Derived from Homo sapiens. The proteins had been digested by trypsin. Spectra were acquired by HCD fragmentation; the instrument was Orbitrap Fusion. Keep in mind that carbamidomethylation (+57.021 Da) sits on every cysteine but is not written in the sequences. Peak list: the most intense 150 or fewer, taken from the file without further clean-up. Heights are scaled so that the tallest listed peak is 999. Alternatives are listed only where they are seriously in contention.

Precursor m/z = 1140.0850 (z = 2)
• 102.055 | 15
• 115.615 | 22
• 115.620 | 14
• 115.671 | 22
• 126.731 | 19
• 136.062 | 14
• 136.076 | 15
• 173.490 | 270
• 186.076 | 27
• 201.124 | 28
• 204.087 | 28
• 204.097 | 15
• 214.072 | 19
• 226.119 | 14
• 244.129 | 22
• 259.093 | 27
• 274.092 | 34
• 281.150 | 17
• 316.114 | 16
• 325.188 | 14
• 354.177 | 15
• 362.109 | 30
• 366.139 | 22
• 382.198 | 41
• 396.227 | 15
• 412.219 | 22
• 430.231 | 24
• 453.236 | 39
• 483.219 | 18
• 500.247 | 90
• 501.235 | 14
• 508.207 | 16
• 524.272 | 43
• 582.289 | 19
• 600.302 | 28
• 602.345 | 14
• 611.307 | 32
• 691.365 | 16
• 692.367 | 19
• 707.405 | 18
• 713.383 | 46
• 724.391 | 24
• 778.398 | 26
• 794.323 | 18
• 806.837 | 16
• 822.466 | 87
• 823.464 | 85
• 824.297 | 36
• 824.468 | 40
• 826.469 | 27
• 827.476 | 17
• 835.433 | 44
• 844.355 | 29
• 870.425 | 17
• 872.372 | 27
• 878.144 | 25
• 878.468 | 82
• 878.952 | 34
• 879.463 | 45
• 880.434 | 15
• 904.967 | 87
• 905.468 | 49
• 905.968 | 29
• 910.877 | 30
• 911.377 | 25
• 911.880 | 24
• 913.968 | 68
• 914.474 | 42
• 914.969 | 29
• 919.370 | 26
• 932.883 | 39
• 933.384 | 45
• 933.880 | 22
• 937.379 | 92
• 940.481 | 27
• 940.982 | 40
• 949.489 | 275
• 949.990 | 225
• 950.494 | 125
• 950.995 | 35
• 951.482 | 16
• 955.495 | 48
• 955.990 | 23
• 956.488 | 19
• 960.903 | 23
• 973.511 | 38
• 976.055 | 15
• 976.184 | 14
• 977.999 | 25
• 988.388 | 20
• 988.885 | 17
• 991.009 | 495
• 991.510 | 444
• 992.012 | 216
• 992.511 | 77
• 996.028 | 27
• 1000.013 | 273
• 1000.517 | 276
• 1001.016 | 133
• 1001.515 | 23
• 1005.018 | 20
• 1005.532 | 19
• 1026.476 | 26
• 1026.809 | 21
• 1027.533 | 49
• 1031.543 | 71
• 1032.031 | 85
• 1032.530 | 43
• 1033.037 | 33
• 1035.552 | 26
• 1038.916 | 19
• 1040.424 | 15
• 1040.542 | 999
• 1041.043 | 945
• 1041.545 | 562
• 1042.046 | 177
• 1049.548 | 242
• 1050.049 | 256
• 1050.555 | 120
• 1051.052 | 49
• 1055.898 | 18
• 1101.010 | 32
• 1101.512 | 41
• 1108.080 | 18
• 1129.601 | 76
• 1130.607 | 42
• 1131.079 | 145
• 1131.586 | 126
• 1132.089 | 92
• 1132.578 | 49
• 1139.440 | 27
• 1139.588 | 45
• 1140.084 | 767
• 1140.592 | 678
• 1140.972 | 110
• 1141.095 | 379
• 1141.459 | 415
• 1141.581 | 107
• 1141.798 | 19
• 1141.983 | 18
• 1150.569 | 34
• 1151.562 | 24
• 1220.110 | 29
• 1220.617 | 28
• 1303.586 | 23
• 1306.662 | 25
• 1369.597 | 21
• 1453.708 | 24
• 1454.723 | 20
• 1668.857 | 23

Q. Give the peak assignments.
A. {"102.055": "imm. E", "136.076": "imm. Y", "201.124": "internal LS", "226.119": "internal AAT-H2O", "244.129": "internal AAT", "281.150": "y2", "382.198": "y3", "453.236": "y4", "483.219": "b5-H2O", "501.235": "b5", "524.272": "y5", "582.289": "b6-H2O", "600.302": "b6", "611.307": "y6", "713.383": "b7", "724.391": "y7", "778.398": "b14(2+)", "826.469": "b8", "827.476": "b8 13C", "835.433": "y8-H2O", "878.468": "b16(2+)", "904.967": "b17-H2O(2+)", "905.468": "b17-H2O(2+) 13C", "905.968": "b17-H2O(2+) 13C2", "913.968": "b17(2+)", "914.474": "b17(2+) 13C", "914.969": "b17(2+) 13C2", "940.481": "b18-H2O(2+)", "940.982": "b18-NH3(2+)", "949.489": "b18(2+)", "949.990": "b18(2+) 13C", "950.494": "b18(2+) 13C2", "950.995": "b18(2+) 13C3", "955.495": "b9-H2O", "973.511": "b9", "991.009": "b19-H2O(2+)", "991.510": "b19-H2O(2+) 13C", "992.012": "b19-H2O(2+) 13C2", "992.511": "b19-H2O(2+) 13C3", "1000.013": "b19(2+)", "1000.517": "b19(2+) 13C", "1001.016": "b19(2+) 13C2", "1001.515": "b19(2+) 13C3", "1040.542": "b20-H2O(2+)", "1041.043": "b20-H2O(2+) 13C", "1041.545": "b20-H2O(2+) 13C2", "1042.046": "b20-H2O(2+) 13C3", "1049.548": "b20(2+)", "1050.049": "b20(2+) 13C", "1050.555": "b20(2+) 13C2", "1051.052": "b20(2+) 13C3", "1108.080": "parent-CH4SO(2+)", "1129.601": "b10", "1130.607": "b10 13C", "1131.079": "parent-H2O(2+)", "1131.586": "parent-H2O(2+) 13C", "1132.089": "parent-H2O(2+) 13C2", "1140.084": "parent(2+)", "1140.592": "parent(2+) 13C", "1141.095": "parent(2+) 13C2", "1150.569": "y11", "1306.662": "y12", "1453.708": "y13", "1454.723": "y13 13C", "1668.857": "b15"}

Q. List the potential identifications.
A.
- AVDQSVLLM[+15.9949]RPEAELSAATVY (confident, 99%)

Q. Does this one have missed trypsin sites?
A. None present.

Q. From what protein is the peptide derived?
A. Alpha-2-macroglobulin (A2M, Q7SIH1, Bos taurus), residues 599 to 619.

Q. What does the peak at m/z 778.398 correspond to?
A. m/z 778.398 is assigned as b14(2+), that is, the first 14 residues (AVDQSVLLMRPEAE), charge 2+.